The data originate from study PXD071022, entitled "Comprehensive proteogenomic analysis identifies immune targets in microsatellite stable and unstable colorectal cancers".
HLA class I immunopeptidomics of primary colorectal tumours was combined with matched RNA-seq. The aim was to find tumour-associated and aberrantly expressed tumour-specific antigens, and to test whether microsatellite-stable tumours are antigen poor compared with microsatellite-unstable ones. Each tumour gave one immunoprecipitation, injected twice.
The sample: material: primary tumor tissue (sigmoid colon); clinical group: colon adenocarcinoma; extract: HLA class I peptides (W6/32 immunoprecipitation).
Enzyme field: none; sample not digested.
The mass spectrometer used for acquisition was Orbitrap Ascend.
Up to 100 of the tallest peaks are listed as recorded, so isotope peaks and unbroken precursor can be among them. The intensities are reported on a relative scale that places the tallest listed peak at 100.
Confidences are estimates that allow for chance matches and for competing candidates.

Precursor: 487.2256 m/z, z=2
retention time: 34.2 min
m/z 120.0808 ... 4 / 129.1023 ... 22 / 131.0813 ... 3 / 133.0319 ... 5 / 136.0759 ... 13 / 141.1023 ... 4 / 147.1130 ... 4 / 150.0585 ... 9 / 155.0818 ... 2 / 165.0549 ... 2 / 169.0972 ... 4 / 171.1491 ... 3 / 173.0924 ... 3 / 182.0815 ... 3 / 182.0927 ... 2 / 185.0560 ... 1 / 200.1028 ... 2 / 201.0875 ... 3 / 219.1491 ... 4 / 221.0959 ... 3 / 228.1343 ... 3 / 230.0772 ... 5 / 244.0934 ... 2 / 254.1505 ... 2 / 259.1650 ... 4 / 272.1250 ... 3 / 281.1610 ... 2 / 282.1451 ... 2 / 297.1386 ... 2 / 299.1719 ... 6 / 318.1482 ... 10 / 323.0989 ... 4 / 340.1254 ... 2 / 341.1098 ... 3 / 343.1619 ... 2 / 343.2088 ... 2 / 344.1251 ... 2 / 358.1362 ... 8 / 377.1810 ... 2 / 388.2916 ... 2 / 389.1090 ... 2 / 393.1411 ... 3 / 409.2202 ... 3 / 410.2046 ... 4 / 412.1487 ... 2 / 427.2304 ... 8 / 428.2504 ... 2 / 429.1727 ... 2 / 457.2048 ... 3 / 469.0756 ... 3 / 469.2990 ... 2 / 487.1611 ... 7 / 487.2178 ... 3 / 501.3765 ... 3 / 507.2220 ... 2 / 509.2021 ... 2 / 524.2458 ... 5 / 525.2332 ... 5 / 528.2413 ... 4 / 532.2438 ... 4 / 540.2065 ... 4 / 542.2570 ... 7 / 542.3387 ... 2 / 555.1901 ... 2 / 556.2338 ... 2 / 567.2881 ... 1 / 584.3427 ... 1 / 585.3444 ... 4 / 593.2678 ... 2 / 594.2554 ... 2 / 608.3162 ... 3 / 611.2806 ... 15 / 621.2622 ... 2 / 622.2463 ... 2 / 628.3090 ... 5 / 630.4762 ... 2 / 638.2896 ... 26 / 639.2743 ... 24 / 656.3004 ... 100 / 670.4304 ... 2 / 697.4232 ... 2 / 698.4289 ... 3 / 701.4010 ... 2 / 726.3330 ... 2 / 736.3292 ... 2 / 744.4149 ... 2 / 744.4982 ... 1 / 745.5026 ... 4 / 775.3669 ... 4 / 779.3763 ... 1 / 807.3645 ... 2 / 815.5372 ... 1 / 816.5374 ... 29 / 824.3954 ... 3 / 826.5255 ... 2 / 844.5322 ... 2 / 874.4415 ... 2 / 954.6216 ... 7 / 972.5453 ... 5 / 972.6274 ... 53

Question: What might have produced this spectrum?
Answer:
1) QAVQDNPAM - 99%

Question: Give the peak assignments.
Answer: 656.3004 -> b6; 638.2896 -> b6-H2O; 639.2743 -> b6-NH3; 318.1482 -> y3; 150.0585 -> y1; 427.2304 -> b4; 358.1362 -> QDN internal; 542.2570 -> b5; 299.1719 -> b3; 628.3090 -> a6; 524.2458 -> b5-H2O; 230.0772 -> DN internal; 525.2332 -> b5-NH3; 410.2046 -> b4-NH3; 141.1023 -> PA-CO internal; 169.0972 -> PA internal; 409.2202 -> b4-H2O; 824.3954 -> b8; 221.0959 -> y2; 457.2048 -> VQDN internal; 282.1451 -> b3-NH3; 807.3645 -> b8-NH3; 200.1028 -> b2; 281.1610 -> b3-H2O; 182.0927 -> b2-H2O; 244.0934 -> QD internal; 736.3292 -> b7-NH3
Looks chimeric with: GVADKILKK, 2+, precursor 486.32. Ions: 147.1130 -> y1; 228.1343 -> b3; 343.1619 -> b4; 388.2916 -> y3; 501.3765 -> y4; 584.3427 -> b6; 697.4232 -> b7; 744.4982 -> y6; 815.5372 -> y7